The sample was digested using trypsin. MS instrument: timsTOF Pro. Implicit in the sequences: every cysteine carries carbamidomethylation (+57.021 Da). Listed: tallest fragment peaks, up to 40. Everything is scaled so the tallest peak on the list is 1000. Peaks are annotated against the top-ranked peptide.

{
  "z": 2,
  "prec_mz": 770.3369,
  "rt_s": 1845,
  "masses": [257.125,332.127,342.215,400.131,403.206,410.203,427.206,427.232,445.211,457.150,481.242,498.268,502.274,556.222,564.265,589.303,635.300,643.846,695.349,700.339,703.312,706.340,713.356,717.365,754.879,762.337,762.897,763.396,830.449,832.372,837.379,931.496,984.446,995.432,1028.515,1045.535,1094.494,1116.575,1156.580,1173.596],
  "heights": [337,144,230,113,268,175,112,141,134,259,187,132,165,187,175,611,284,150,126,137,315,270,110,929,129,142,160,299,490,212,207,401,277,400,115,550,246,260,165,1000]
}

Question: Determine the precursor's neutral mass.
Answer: 1538.659 Da, obtained as 2 × (m/z − 1.00728).

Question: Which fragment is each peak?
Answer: 427.206: y3 +HDR; 564.265: y4 +H; 635.300: y5 +A; 706.340: y6 +A; 837.379: y7 +M; 984.446: y8 +F; 400.131: b4; 457.150: b5 +G; 556.222: b6 +V

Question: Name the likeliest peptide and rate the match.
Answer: {"[Gln->pyro-Glu]-QCGAGVFMAAHHDR": "99%"}

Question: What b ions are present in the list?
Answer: b4, b5 and b6.